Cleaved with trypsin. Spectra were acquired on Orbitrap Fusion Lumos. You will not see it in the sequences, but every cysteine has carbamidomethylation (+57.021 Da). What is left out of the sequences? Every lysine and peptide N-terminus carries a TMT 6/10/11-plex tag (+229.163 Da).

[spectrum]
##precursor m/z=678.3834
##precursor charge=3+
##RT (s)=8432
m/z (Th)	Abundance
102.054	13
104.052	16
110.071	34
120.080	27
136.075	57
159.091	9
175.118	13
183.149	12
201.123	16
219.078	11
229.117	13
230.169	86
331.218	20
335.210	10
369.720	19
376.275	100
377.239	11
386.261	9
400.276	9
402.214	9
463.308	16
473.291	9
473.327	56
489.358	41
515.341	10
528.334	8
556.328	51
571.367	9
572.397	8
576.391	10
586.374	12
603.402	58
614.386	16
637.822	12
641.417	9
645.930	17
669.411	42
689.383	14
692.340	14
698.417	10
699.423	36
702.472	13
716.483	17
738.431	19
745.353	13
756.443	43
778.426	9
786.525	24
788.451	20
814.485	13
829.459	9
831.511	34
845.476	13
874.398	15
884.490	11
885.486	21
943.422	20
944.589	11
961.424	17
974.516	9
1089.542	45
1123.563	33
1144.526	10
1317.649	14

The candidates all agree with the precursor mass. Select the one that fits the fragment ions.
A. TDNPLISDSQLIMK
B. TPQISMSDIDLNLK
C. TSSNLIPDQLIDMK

B, which is TPQISMSDIDLNLK. The b and y ions that match come to 2 for A, 13 for B and 3 for C.

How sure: 0.99
Labelled peaks:
imm(M): 104.052
internal IS: 201.123
internal SM: 219.078
internal DI: 229.117
cleaved tag: 230.169
b1: 331.218
y1: 376.275
a2: 400.276
y2: 489.358
a3: 528.334
b3: 556.328
y3-NH3: 586.374
y3: 603.402
a4: 641.417
b4: 669.411
y4: 716.483
b5-H2O: 738.431
b5: 756.443
y5-NH3: 814.485
y5: 831.511
y6: 944.589
b7: 974.516
b8: 1089.542
b10: 1317.649